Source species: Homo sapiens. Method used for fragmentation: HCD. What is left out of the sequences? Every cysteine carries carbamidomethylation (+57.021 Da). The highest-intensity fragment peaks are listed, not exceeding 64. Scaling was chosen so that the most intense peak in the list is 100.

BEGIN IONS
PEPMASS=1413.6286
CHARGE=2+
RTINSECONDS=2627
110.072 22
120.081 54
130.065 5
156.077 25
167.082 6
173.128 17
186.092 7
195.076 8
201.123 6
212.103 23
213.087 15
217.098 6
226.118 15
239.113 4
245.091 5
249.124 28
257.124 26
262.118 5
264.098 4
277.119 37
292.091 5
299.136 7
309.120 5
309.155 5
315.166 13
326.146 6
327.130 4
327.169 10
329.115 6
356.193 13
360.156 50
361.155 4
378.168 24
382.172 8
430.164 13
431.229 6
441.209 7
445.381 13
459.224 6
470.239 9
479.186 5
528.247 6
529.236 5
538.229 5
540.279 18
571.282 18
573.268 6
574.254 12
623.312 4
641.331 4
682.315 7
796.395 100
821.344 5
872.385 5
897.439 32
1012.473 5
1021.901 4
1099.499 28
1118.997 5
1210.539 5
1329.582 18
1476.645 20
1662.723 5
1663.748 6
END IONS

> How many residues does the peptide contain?
A total of 25 residues.

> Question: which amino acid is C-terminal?
H (histidine).

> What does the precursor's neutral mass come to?
It comes to 2825.243 Da, via (m/z − 1.00728) × 2.

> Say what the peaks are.
110.072 imm(H); 120.081 imm(F); 156.077 y1; 173.128 internal-TV-CO; 201.123 internal-TV; 212.103 internal-NP; 226.118 internal-PQ; 239.113 y2-H2O; 249.124 a2; 257.124 y2; 277.119 b2; 299.136 internal-PNS; 309.155 internal-TPQ-H2O; 315.166 internal-TVN; 326.146 internal-NPN; 327.169 internal-TPQ; 356.193 y3; 360.156 b3-H2O; 378.168 b3; 441.209 internal-PQTN; 459.224 b4-H2O; 470.239 y4; 540.279 internal-PQTNV; 571.282 y5; 573.268 b5-H2O; 574.254 b5-NH3; 682.315 y6-NH3; 796.395 y7; 872.385 b8-NH3; 897.439 y8; 1012.473 y9; 1099.499 y10; 1210.539 y11-H2O; 1329.582 y12; 1476.645 y13; 1662.723 y14

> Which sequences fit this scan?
{"FETVNPNSTSSWFTESDTPQTNVTH": 0.99}

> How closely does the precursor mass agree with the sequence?
Expected m/z 1413.6281; deviation +0.4 ppm.

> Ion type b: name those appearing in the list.
b2 and b3.

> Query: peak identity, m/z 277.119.
Peak at m/z 277.119, assigned b2: the first 2 residues (FE), charge 1+.